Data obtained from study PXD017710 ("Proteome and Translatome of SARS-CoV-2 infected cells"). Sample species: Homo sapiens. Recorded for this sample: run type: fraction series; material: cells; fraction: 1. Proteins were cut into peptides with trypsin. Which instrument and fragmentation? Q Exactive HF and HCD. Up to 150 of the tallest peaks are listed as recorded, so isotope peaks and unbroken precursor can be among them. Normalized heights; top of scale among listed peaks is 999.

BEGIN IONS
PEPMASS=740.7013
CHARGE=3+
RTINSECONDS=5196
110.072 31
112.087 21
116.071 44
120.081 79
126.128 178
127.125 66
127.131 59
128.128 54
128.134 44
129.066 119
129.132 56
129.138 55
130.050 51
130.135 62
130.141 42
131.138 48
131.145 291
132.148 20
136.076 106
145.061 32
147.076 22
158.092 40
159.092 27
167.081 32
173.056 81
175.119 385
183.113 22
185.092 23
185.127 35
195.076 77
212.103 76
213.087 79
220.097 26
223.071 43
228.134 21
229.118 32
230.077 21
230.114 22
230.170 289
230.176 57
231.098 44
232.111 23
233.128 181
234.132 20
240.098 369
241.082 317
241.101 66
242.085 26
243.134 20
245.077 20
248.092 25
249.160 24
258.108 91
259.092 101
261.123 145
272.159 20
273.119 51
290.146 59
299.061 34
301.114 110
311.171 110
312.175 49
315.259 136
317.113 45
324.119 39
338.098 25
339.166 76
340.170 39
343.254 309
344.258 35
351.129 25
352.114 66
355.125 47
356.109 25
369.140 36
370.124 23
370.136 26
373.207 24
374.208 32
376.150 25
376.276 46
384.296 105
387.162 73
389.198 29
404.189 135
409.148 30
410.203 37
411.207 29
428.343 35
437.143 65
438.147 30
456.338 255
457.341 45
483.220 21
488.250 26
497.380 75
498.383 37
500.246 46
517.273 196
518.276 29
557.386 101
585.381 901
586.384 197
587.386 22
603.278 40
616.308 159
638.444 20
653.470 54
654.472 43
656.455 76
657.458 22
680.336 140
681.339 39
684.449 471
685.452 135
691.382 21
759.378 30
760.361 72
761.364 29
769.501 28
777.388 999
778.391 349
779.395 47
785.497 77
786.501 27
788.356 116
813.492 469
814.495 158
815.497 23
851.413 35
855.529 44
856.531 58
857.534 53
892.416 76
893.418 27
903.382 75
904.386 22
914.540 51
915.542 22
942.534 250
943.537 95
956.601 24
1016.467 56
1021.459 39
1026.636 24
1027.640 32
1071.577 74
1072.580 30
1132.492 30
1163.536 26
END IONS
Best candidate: [TMT6plex]-IIEVEEEQEDPYLNDR
Posterior probability: 99%
Modified residues: a TMT 6/10/11-plex tag on the N-terminus
Formula: C93[13C]4H151N22[15N]O36
Mass error: +1.1 ppm
Backbone bonds with an ion: 15 of 15
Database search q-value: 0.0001
Organism: Homo sapiens
Neutral mass: 2219.082 Da
Order not shown by the fragments: none
Fragment assignments: 112.087 Imm-R-17, 126.128 reporter, 127.125 reporter, 127.131 reporter, 128.128 reporter, 128.134 reporter, 129.132 reporter, 129.138 reporter, 130.135 reporter, 130.141 reporter, 131.138 reporter, 131.145 reporter, 132.148 reporter iso1, 136.076 Imm-Y, 158.092 y_1-17, 175.119 y_1, 185.092 internal-DP-28, 213.087 internal-DP, 228.134 internal-LN, 229.118 internal-EV, 230.077 internal-ND, 230.114 internal-EQ-28, 230.170 intact tag, 231.098 internal-EE-28, 233.128 internal-PY-28, 234.132 internal-PY-28 iso1, 240.098 internal-EQ-18, 241.082 internal-EE-18, 241.101 internal-EQ-18 iso1, 242.085 internal-EE-18 iso1, 243.134 internal-IE, 245.077 internal-ED, 258.108 internal-EQ, 259.092 internal-EE, 261.123 internal-PY, 273.119 y_2-17, 290.146 y_2, 315.259 a_1, 343.254 b_1, 344.258 b_1 iso1, 374.208 internal-PYL, 376.150 internal-DPY, 387.162 y_3-17, 389.198 y_6(2+), 404.189 y_3, 428.343 a_2, 456.338 b_2, 457.341 b_2 iso1, 488.250 internal-PYLN, 500.246 y_4-17, 517.273 y_4, 518.276 y_4 iso1, 557.386 a_3, 585.381 b_3, 586.384 b_3 iso1, 587.386 b_3 iso2, 603.278 internal-PYLND, 656.455 a_4, 657.458 a_4 iso1, 680.336 y_5, 681.339 y_5 iso1, 684.449 b_4, 685.452 b_4 iso1, 759.378 y_6-18, 760.361 y_6-17, 761.364 y_6-17 iso1, 777.388 y_6, 778.391 y_6 iso1, 779.395 y_6 iso2, 785.497 a_5, 786.501 a_5 iso1, 813.492 b_5, 814.495 b_5 iso1, 815.497 b_5 iso2, 892.416 y_7, 893.418 y_7 iso1, 914.540 a_6, 915.542 a_6 iso1, 942.534 b_6, 943.537 b_6 iso1, 1021.459 y_8, 1071.577 b_7, 1072.580 b_7 iso1, 1132.492 y_9-17